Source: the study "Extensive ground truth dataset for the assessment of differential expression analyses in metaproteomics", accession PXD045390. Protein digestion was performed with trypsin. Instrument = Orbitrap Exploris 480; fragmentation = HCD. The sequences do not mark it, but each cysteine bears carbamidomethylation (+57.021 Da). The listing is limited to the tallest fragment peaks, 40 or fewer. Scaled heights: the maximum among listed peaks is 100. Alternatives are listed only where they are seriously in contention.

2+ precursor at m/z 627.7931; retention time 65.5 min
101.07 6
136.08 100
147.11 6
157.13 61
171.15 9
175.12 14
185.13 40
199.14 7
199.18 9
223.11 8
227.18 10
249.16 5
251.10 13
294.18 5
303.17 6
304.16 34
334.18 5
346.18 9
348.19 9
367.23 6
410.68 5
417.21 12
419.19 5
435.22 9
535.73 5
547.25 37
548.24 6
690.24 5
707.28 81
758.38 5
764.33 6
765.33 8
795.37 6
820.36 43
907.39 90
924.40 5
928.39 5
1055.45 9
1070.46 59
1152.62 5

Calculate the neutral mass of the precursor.
Neutral mass: 1253.572 Da; formula: (m/z − 1.00728) × 2.

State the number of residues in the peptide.
11 residues in total.

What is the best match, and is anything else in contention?
ALYSLCGADER (very strong)

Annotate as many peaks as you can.
ion	m/z
Y immonium	136.08
y8	907.39
y6	707.28
a2	157.13
y9	1070.46
y7	820.36
b2	185.13
y5	547.25
y2	304.16
y1	175.12
YS internal	251.10
b4-H2O	417.21
b3	348.19
b4	435.22
YS-CO internal	223.11
y7(2+)	410.68
y9(2+)	535.73
y3	419.19

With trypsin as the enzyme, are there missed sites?
Missed sites: 0.

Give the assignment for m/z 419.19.
The identity of the m/z 419.19 peak is y3: the last 3 residues (DER), charge 1+.